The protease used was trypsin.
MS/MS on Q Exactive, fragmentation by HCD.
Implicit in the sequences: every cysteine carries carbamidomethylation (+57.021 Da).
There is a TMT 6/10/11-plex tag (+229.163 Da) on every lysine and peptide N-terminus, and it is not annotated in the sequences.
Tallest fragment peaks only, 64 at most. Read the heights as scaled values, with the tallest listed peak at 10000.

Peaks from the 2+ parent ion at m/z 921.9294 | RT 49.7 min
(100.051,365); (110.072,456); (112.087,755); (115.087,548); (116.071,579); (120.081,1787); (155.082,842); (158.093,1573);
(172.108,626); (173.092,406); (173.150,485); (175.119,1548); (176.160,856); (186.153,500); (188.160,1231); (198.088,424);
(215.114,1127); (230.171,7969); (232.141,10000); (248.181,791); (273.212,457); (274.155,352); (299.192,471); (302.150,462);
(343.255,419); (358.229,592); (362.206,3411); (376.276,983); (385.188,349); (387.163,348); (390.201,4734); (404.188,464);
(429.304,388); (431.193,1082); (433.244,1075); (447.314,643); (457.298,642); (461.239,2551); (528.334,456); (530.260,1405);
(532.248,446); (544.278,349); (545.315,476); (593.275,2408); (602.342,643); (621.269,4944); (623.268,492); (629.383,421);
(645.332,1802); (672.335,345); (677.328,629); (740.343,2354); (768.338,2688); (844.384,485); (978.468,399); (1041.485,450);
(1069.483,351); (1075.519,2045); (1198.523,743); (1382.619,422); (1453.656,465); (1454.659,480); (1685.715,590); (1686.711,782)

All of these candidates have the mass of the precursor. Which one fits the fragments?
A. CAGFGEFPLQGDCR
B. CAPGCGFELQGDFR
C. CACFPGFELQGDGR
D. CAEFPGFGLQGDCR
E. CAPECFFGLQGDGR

It's C: CACFPGFELQGDGR.

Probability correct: 0.99
Interpreted peaks: Imm-R-NH3 = 112.09; Imm-F = 120.08; internal-PG = 155.08; y1-NH3 = 158.09; y1 = 175.12; y2-NH3 = 215.11; tag ion = 230.17; y2 = 232.14; internal-FPG = 302.15; a1 = 362.21; y4-NH3 = 387.16; b1 = 390.20; y4 = 404.19; internal-PGFE = 431.19; a2 = 433.24; b2 = 461.24; y5 = 532.25; internal-PGFEL = 544.28; a3 = 593.28; b3 = 621.27; y6 = 645.33; internal-PGFELQ = 672.34; a4 = 740.34; b4 = 768.34; y9 = 978.47; a7 = 1041.49; b7 = 1069.48; y10 = 1075.52; b8 = 1198.52; y12 = 1382.62; y13 = 1453.66; y13 iso1 = 1454.66